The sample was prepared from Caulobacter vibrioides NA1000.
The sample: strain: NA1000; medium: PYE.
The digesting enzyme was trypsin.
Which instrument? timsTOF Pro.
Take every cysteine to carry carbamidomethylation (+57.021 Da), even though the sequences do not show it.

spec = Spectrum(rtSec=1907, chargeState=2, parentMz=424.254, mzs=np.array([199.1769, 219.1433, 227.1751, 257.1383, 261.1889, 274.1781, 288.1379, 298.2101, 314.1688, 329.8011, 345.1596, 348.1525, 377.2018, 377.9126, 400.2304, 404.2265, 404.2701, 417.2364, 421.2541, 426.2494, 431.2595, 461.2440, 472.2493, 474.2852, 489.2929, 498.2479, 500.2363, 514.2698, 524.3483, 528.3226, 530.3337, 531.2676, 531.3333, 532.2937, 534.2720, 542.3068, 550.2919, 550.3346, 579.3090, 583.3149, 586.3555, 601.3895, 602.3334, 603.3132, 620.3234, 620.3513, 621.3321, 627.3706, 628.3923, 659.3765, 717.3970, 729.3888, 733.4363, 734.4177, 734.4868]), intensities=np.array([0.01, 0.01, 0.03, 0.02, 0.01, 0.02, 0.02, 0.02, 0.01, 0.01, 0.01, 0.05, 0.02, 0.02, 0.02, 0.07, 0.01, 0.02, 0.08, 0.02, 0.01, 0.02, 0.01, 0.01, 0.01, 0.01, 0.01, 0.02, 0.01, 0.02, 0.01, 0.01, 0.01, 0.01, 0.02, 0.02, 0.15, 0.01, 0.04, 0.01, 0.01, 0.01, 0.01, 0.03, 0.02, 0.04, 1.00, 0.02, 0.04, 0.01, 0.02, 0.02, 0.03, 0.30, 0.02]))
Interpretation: ILAQ(+0.98)FVR - 95%
Modified residues: deamidation on Q4
Backbone bonds with an ion: 4 of 6
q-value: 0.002
Protein match: Protein-export protein SecB (secB, B8GW20)
Protein positions: 23-29
Taxon: Caulobacter vibrioides
Order not shown by the fragments: F5-R7
Fragment assignments: a2 at 199.1769, b2 at 227.1751, b3 at 298.2101, internal LAQ(+0.98) at 314.1688, internal AQ(+0.98)F at 348.1525, y3-NH3 at 404.2265, y3 at 421.2541, y4 at 550.2919, y5 at 621.3321, y6-NH3 at 717.3970, y6 at 734.4177